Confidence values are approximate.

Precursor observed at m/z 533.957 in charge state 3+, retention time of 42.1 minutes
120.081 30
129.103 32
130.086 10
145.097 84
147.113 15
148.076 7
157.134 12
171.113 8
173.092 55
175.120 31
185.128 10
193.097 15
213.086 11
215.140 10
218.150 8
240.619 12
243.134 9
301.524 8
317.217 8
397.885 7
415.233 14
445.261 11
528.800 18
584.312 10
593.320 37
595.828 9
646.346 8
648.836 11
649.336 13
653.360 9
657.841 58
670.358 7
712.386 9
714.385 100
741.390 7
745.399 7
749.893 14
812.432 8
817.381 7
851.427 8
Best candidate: TALEENLAAIEGGRR 0.85; alternatively TALEENLAALEGGRR 0.15
Leucine and isoleucine cannot be told apart here.
Elemental formula: C66H114N22O24 | Calculated monoisotopic mass: 1598.8376 Da | Explained intensity: 70% | Organism: Streptomyces peucetius
Peak assignments for the first candidate:
145.097 a2
157.134 int AL-CO
173.092 b2
175.120 y1
185.128 int AL
215.140 int LE-CO
243.134 int LE
415.233 y8 2+
445.261 y4
528.800 y10 2+
584.312 y11-H2O 2+
593.320 y11 2+
648.836 y12-H2O 2+
649.336 y12-NH3 2+
657.841 y12 2+
670.358 y6-NH3
714.385 y13 2+
741.390 y7-NH3
749.893 y14 2+
812.432 y8-NH3

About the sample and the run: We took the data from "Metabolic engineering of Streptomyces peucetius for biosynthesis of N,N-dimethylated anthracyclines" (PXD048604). Taxon: Streptomyces peucetius subsp. caesius. Protease used: trypsin. Tandem mass spectra were obtained on Q Exactive HF by means of HCD fragmentation.